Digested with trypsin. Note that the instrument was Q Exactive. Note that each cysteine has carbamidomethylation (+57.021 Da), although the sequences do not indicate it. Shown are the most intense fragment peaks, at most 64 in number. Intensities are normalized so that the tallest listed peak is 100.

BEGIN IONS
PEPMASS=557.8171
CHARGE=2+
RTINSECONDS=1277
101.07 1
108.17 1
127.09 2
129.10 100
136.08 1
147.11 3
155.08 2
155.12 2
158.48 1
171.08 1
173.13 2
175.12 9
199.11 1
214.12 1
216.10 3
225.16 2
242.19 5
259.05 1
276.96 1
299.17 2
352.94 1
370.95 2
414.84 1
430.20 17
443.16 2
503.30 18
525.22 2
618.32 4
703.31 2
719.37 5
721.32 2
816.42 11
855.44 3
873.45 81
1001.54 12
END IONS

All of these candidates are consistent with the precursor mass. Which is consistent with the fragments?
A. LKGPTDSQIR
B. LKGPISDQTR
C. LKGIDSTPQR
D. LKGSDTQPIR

Answer: A

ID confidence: confident, 99%
Matched peaks: imm(Q) at 101.07; internal GP-28 at 127.09; internal GP at 155.08; y1 at 175.12; internal SQ at 216.10; b2-17 at 225.16; b2 at 242.19; y4 at 503.30; y5 at 618.32; y6 at 719.37; y7 at 816.42; y8-18 at 855.44; y8 at 873.45; y9 at 1001.54